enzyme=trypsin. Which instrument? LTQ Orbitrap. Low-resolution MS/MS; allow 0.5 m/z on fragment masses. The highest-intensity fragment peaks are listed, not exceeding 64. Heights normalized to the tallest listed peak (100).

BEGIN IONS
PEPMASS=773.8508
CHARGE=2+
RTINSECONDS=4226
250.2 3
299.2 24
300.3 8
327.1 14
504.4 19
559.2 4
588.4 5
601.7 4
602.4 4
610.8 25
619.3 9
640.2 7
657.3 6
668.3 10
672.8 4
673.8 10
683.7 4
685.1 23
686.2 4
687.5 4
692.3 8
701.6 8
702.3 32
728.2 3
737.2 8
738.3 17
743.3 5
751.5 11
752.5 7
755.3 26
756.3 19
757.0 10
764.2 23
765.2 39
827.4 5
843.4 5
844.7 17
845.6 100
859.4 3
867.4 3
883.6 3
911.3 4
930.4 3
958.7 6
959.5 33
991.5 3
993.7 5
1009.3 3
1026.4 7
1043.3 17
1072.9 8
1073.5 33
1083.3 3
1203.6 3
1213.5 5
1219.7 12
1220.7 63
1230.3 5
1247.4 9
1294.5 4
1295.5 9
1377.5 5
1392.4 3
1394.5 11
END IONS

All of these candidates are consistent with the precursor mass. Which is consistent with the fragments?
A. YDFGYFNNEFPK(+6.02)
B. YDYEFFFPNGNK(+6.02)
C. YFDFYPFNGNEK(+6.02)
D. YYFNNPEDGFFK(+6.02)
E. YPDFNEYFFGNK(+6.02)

Option D. Matched fragment ions of the b and y series: 4 for A, 2 for B, 2 for C, 15 for D and 2 for E.

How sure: very high
Assignments:
299.2  a2
327.1  b2
504.4  y4
588.4  b4
610.8  y10^2
619.3  y5
685.1  b5-NH3
686.2  b5-NH3 isotope
692.3  y11^2
702.3  b5
765.2  precursor-H2O^2
827.4  y7-H2O
845.6  y7
911.3  b7-NH3
959.5  y8
1026.4  b8-NH3
1043.3  b8
1073.5  y9
1203.6  y10-NH3
1220.7  y10
1247.4  b10
1377.5  b11-NH3
1394.5  b11